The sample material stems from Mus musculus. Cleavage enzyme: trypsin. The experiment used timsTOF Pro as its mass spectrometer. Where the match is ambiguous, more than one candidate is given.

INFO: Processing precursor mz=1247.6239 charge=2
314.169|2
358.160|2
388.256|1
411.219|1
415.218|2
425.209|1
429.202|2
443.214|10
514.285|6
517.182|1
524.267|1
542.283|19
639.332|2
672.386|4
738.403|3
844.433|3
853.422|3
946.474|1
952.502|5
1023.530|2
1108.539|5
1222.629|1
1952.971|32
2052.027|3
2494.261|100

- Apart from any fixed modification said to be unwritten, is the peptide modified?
  The answer is no.

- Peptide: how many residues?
  Residue count: 22.

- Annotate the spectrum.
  [(388.256, "y3"), (672.386, "y5"), (844.433, "y7"), (1108.539, "y9"), (1952.971, "y17"), (2052.027, "y18"), (314.169, "b3"), (443.214, "b4"), (542.283, "b5"), (639.332, "b6"), (738.403, "b7"), (853.422, "b8"), (952.502, "b9"), (1023.530, "b10"), (425.209, "b4-H2O"), (524.267, "b5-H2O"), (415.218, "a4"), (514.285, "a5"), (2494.261, "prec"), (358.160, "int. EEV")]

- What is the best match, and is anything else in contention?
  LAEEVPVDVASYLYTGDFHQLK
Probability: 99%
Competing matches: none found

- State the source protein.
  Metabotropic glycine receptor (Gpr158, Q8C419), residues 74 to 95.

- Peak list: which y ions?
  y3, y5, y7, y9, y17 and y18.

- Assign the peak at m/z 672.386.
  That peak, m/z 672.386, is y5: the last 5 residues (FHQLK), charge 1+.